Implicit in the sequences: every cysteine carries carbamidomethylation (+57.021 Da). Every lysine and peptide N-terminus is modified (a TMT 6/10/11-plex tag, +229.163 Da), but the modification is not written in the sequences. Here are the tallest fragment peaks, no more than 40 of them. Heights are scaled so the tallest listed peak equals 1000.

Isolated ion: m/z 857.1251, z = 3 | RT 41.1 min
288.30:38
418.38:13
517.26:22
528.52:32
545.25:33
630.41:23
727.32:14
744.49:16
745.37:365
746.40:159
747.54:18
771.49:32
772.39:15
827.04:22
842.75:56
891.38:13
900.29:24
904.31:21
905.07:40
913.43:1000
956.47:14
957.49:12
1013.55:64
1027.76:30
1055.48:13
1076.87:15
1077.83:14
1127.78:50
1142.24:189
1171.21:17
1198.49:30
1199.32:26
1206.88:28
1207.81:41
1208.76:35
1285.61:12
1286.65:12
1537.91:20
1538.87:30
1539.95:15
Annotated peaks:
m/z 288.30: y2
m/z 545.25: y4
m/z 771.49: y6
m/z 913.43: y15^2+
m/z 517.26: b3
m/z 630.41: b4
m/z 745.37: b5
m/z 900.29: b14^2+
m/z 1198.49: b19^2+
m/z 746.40: b5 M+1
m/z 772.39: y6 M+1
Proposed peptide: STVLDPNVLVTCNRPEQEIR - firm
Mods: only the fixed ones
Monoisotopic mass: 2568.3533 Da
Mass error: +0.1 ppm
Share of listed intensity explained: 66%
Protein match: Ephrin-B1 (EFNB1, P98172)
Protein positions: 90-109

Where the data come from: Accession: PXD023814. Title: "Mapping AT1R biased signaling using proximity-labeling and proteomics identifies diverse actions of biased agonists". Source species: Homo sapiens. Doxycycline-induced AT1R-APEX cells, biotin-phenol/H2O2 labeling, TCA precipitation, streptavidin enrichment, LysC/trypsin on-bead digestion, SL-TMT labeling and pooling, Sep-Pak C18; Orbitrap Fusion / Fusion Lumos LC-MS/MS. Sample details: material: cells (streptavidin-enriched proximity-labeled proteins); genotype: doxycycline-inducible AT1R-APEX overexpression; extract: biotin-streptavidin enrichment; method: TMT multiplexed labeling, Orbitrap. Proteins were subjected to digestion with trypsin. Note that fragmentation was by CID. Fragments were measured at unit resolution, so match them within 0.5 m/z.